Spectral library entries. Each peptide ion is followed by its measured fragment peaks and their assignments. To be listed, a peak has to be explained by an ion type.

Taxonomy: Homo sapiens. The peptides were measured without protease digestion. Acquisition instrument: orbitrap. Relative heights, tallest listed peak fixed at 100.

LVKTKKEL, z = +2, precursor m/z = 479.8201
72.081	25	immonium V
74.061	3	immonium T
84.045	4	immonium E-H2O
84.081	36	immonium K-NH3
86.097	91	immonium L/I
101.108	2	immonium K
132.102	6	y1
185.166	95	a2
212.140	3	internal KT-H2O
213.160	22	b2
228.170	5	internal VK
230.151	10	internal KT
243.134	16	y2-H2O
257.197	5	internal KK
261.144	1	y2
340.234	2	internal KTK-H2O
358.245	10	internal KTK
365.229	4	y6-NH3++
389.239	11	y3
442.302	3	b4
457.311	2	internal VKTK
486.340	7	internal KTKK
517.337	10	y4
570.395	1	b5
600.373	4	y5-H2O
618.383	27	y5
698.493	2	b6
728.471	7	y6-H2O
746.476	100	y6
845.547	32	y7
958.628	39	precursor
Certainty: very high

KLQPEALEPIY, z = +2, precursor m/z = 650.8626
102.055	10	immonium E
136.076	30	immonium Y
182.082	28	y1
183.150	53	internal PI-CO
199.107	7	internal PE-CO
209.092	2	internal PE-H2O
211.144	32	internal PI
215.139	2	internal LE-CO
227.103	22	internal PE
242.150	3	internal LQ
242.186	1	b2
243.135	2	internal LE
295.166	8	y2
298.140	7	internal PEA
352.235	6	b3-H2O
353.218	4	b3-NH3
370.246	16	b3
392.218	22	y3
411.224	7	internal PEAL
540.267	19	internal PEALE
596.342	3	b5
637.319	4	internal PEALEP
667.377	15	b6
752.469	2	a7
762.450	2	b7-H2O
763.432	3	b7-NH3
780.463	25	b7
881.508	4	a8
891.494	11	b8-H2O
909.504	100	b8
1119.641	8	b10
Certainty: very high

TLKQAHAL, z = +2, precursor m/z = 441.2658
74.061	12	a1
84.045	7	immonium Q-NH3
84.082	41	immonium K-NH3
86.097	36	immonium L/I
101.072	8	immonium Q
110.072	29	immonium H
132.102	9	y1
187.145	100	a2
203.140	11	y2
209.104	10	internal AH
215.140	15	b2
242.187	3	internal LK
325.686	2	y6-NH3++
334.198	10	y6++
337.163	4	internal QAH
375.718	3	b7++
390.743	4	y7++
408.201	3	internal QAHA
411.237	7	y4
465.258	17	internal KQAH
471.292	2	b4
522.274	5	y5-NH3
539.296	10	y5
651.397	15	a6
667.390	44	y6
679.396	40	b6
881.517	9	precursor
Certainty: very high